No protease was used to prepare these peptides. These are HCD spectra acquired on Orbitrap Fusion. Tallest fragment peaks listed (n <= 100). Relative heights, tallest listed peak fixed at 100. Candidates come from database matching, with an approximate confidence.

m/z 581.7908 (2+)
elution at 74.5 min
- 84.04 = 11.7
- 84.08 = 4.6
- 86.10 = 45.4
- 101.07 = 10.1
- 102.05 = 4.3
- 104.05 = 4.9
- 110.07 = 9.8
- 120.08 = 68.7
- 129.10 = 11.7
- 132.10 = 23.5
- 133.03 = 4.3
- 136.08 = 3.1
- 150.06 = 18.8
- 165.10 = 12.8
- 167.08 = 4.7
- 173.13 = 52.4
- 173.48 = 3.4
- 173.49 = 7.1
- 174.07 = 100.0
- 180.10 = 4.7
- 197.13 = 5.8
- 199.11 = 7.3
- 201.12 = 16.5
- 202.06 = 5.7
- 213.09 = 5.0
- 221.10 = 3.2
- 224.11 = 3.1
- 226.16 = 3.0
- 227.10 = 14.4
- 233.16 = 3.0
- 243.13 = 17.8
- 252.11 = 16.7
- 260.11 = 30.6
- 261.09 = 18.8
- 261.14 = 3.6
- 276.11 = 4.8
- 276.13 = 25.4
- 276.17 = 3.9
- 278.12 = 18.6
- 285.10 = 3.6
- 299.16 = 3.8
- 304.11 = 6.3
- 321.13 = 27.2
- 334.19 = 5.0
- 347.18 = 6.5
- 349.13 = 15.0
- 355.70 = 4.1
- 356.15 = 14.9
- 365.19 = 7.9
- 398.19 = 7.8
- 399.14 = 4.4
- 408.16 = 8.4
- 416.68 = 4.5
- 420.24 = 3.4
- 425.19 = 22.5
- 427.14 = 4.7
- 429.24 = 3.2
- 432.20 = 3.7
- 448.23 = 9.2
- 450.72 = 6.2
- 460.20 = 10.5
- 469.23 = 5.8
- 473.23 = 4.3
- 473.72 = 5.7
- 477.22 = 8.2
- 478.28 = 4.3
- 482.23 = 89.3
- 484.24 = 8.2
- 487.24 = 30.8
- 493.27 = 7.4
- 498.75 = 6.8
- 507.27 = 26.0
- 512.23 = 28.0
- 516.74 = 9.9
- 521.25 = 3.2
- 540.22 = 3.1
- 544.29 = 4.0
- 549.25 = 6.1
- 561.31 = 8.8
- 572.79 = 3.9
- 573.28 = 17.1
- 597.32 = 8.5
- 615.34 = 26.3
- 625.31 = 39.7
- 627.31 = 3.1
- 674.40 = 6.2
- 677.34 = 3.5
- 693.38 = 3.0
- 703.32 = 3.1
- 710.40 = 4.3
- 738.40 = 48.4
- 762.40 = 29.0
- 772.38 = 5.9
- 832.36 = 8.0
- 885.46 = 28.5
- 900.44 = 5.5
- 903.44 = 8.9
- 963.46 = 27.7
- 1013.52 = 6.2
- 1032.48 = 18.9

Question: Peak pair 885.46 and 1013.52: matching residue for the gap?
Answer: The separation is 128.06, consistent with glutamine (Q) at residue mass 128.06.

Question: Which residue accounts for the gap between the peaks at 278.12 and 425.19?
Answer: Difference 147.07, in line with phenylalanine (F) (residue mass 147.07).

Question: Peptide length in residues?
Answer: Residues: 9.

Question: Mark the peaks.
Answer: [(150.06, "y1 +M"), (278.12, "y2 +Q"), (425.19, "y3 +F"), (398.19, "b3 +IM[+15.9949]H"), (512.23, "b4 +N"), (625.31, "b5 +L"), (738.40, "b6 +I"), (885.46, "b7 +F"), (1013.52, "b8 +Q"), (507.27, "b8(2+)"), (260.11, "y2-H2O"), (261.09, "y2-NH3"), (408.16, "y3-NH3"), (197.13, "b2-CH4SO"), (334.19, "b3-CH4SO"), (448.23, "b4-CH4SO"), (561.31, "b5-CH4SO"), (674.40, "b6-CH4SO"), (498.75, "b8-NH3(2+)"), (484.24, "a4"), (597.32, "a5"), (710.40, "a6"), (572.79, "prec-H2O(2+)"), (573.28, "prec-NH3(2+)"), (365.19, "HNL internal"), (399.14, "M[+15.9949]HN internal"), (478.28, "HNLI internal"), (84.04, "Imm-Q-NH3"), (86.10, "Imm-L/I"), (101.07, "Imm-Q"), (104.05, "Imm-M"), (110.07, "Imm-H"), (120.08, "Imm-F")]

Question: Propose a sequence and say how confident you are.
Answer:
* IM[+15.9949]HNLIFQM [confident]

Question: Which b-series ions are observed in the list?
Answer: b3, b4, b5, b6, b7 and b8.